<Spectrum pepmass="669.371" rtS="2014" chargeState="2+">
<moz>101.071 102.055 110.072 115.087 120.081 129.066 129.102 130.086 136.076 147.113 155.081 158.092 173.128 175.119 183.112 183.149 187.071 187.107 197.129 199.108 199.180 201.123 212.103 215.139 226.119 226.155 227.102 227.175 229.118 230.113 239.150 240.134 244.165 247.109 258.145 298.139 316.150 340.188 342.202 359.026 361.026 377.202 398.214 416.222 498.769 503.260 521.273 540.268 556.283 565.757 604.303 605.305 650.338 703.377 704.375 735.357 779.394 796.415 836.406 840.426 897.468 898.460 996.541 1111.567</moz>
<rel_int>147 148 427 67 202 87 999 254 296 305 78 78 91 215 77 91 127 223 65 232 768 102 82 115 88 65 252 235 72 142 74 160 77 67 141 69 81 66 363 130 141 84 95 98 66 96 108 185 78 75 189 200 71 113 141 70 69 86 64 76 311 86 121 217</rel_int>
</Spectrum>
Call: LLDVTQKYTEK (secure, 99%)
Elemental formula: C60H100N14O20
Calculated monoisotopic mass: 1336.7238 Da
Bond coverage: 7 of 10
Interpreted peaks: immonium Q at 101.071, immonium E at 102.055, y1-H2O at 129.102, y1-NH3 at 130.086, immonium Y at 136.076, y1 at 147.113, a2 at 199.180, b2 at 227.175, y2-H2O at 258.145, internal DVT-H2O at 298.139, internal DVT at 316.150, b3 at 342.202, y3 at 377.202, y8^2 at 498.769, internal TQKY at 521.273, y4 at 540.268, y9^2 at 556.283, y10-NH3^2 at 604.303, y5-H2O at 650.338, y6-NH3 at 779.394, y6 at 796.415, y7 at 897.468, y8 at 996.541, y9 at 1111.567

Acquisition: The sample comes from Homo sapiens. Conditions of this sample: material: primary fibroblasts; treatment: untreated control; extract: nuclear protein fraction; method: LC-MS/MS Q Exactive, data-dependent, label-free. enzyme=trypsin. The spectra were recorded with HCD fragmentation.